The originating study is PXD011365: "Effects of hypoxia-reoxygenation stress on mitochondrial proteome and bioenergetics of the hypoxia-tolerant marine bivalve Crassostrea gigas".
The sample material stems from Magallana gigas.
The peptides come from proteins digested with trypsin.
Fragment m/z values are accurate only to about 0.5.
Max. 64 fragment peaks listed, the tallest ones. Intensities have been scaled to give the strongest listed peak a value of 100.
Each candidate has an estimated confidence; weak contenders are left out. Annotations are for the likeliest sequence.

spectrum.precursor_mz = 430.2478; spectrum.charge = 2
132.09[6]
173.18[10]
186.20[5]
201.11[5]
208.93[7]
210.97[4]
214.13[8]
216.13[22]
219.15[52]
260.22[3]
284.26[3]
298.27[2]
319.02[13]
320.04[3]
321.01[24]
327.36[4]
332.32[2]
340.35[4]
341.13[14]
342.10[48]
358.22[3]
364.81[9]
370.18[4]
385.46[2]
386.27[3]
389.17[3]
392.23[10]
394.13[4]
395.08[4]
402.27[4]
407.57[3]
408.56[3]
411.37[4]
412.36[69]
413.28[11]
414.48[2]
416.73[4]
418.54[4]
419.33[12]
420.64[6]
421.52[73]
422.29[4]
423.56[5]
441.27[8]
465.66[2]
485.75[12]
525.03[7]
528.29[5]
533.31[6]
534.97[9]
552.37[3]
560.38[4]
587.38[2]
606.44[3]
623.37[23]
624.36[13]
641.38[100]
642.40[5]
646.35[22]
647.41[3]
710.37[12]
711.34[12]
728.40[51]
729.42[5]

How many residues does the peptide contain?
The peptide has 8 residues.

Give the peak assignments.
132.09 y1 +I | 219.15 y2 +S | 332.32 y3 +I | 419.33 y4 +S | 533.31 y5 +N | 646.35 y6 +L | 214.13 b2 +NV | 327.36 b3 +L | 441.27 b4 +N | 528.29 b5 +S | 641.38 b6 +I | 728.40 b7 +S | 201.11 y2-H2O | 623.37 b6-H2O | 710.37 b7-H2O | 711.34 b7-NH3 | 186.20 a2 | 421.52 prec-H2O++ | 642.40 b6 isotope | 647.41 y6 isotope | 729.42 b7 isotope

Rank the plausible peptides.
1. NVLNSISI	high

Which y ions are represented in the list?
y1, y2, y3, y4, y5 and y6.

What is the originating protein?
Lipoxygenase domain-containing protein (A0A8W8JEP5), residues 482 to 489; number of other genes with the same peptide: 2.